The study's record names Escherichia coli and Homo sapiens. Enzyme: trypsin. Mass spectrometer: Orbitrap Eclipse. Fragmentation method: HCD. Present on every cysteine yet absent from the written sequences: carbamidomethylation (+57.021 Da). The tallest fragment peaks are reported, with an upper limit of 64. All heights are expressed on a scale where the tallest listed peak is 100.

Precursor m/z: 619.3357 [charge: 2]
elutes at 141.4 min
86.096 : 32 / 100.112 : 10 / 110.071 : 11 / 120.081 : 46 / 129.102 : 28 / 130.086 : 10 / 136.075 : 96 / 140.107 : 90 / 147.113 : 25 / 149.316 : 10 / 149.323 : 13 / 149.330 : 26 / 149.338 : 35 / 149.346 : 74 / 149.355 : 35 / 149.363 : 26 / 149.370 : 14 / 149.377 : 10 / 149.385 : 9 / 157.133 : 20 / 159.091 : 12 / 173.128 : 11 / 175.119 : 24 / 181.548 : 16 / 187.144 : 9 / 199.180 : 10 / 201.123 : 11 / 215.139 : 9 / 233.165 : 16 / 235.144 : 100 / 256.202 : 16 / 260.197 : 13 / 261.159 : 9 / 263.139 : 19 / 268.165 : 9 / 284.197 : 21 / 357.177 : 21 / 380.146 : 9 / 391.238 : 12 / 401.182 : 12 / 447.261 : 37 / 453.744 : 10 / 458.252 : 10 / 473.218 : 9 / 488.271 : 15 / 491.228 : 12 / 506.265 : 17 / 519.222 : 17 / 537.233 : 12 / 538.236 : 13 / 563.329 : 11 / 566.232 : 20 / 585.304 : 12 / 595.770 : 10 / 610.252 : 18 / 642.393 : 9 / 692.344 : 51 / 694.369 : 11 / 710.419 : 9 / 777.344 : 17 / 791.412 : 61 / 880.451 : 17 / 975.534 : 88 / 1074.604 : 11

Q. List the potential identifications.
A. YVK(prop)VWDMLK
Reliability: very likely, 90%

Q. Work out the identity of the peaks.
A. 86.096 immonium L/I; 129.102 y1-H2O; 130.086 y1-NH3; 136.075 immonium Y; 147.113 y1; 159.091 immonium W; 235.144 a2; 256.202 int. VK(prop)-CO; 260.197 y2; 263.139 b2; 284.197 int. VK(prop); 391.238 y3; 401.182 int. VWD; 447.261 b3; 488.271 y7^2; 506.265 y4; 585.304 int. K(prop)VWD; 692.344 y5; 791.412 y6; 975.534 y7; 1074.604 y8

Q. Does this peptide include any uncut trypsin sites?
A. The peptide contains none.

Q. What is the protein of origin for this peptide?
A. U3 small nucleolar RNA-associated protein 15 homolog (UTP15, Q8TED0, Homo sapiens), residues 228 to 236.

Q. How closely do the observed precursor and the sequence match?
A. Theoretical m/z = 619.3361, thus error = -0.7 ppm.